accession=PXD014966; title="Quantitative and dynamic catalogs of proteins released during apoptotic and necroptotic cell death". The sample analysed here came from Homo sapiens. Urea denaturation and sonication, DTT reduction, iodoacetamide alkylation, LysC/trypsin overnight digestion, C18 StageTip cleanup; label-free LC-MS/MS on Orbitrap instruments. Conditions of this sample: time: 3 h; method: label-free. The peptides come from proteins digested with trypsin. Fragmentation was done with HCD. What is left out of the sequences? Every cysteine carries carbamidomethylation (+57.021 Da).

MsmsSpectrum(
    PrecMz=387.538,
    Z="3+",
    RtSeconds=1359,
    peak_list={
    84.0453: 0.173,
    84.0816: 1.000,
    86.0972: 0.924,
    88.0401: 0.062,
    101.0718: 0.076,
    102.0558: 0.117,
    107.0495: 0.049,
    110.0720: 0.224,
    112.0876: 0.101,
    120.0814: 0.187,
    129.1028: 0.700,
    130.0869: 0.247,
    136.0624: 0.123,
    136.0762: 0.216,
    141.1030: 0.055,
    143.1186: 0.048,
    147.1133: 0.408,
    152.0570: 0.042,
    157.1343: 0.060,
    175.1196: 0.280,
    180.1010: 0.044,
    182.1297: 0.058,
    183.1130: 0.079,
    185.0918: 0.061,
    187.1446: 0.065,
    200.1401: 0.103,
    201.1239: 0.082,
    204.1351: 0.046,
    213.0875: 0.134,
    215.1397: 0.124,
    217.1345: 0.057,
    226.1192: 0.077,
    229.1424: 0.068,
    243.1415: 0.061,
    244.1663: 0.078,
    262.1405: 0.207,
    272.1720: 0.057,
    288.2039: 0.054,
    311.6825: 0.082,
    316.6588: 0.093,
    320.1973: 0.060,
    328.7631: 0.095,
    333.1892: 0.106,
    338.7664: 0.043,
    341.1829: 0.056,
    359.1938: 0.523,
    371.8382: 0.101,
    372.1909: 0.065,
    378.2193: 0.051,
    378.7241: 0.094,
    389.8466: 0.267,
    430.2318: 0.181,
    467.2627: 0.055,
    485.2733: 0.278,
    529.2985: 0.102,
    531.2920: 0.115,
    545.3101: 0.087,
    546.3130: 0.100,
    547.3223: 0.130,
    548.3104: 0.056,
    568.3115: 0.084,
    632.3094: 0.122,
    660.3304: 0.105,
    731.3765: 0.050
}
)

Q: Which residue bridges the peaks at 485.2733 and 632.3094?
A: Between the peaks lies a gap of 147.0361, matching methionine (M) with oxidation, for which the residue mass is 147.0354.

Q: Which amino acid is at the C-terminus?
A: Lysine (K).

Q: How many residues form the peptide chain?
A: Number of residues: 10.

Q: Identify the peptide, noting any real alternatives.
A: KNEIM[+15.9949]VAPDK
Confidence: confident
Competing matches: none in contention

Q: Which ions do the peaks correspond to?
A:
imm(E-18)	84.0453
imm(K-17)	84.0816
imm(L/I)	86.0972
imm(D)	88.0401
imm(E)	102.0558
y1-18	129.1028
y1-17	130.0869
y1	147.1133
y3^2	180.1010
b2-17	226.1192
y2	262.1405
b5^2	316.6588
y3-18	341.1829
y3	359.1938
b3	372.1909
y4	430.2318
b4-18	467.2627
b4	485.2733
y5	529.2985
b5-64	568.3115
b5	632.3094
b6	731.3765

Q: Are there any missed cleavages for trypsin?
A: Yes: after K1 (1 in all).